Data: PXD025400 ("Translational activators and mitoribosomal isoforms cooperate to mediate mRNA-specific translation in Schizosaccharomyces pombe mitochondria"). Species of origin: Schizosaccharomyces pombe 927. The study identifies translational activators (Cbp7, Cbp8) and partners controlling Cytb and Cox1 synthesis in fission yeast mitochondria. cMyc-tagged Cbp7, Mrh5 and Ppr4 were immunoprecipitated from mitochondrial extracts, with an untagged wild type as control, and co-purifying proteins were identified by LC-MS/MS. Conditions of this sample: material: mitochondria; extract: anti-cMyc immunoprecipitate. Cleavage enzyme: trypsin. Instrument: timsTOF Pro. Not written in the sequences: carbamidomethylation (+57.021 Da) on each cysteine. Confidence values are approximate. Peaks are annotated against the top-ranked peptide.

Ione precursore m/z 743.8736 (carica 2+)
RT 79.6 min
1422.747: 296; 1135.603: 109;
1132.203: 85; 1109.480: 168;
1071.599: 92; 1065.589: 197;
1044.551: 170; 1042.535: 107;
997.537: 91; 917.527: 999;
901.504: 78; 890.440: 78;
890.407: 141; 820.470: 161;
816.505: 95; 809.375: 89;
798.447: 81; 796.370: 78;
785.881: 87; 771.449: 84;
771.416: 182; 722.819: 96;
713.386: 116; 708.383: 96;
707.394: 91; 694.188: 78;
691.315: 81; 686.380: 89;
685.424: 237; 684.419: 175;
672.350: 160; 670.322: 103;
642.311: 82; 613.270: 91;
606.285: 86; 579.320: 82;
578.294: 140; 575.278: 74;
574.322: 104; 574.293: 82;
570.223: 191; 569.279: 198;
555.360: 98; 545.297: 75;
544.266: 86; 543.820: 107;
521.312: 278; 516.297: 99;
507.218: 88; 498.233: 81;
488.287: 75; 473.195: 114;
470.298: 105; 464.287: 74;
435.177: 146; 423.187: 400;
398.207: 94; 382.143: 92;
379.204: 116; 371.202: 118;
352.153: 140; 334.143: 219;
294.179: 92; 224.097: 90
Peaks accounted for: y4 at 521.312, y5 at 707.394, y6 at 820.470, y7 at 917.527, y9 at 1135.603, b3 at 352.153, b4 at 423.187, b5 at 570.223, y9-CH4SO at 1071.599, b3-H2O at 334.143, internal YAM[+15.9949] at 382.143, internal PLWFQ at 672.350
Candidates: {"STYAM[+15.9949]PLWFQVK": 0.99}
Modified residues: oxidation on M5
Monoisotopic mass: 1485.7326 Da
Bond coverage: 6 of 11
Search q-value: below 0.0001
Protein: Brefeldin A resistance protein (bfr1, P41820)
Protein positions: 1193-1204
Species: Schizosaccharomyces pombe
Residues the ladder does not order: S1-Y3, F9-K12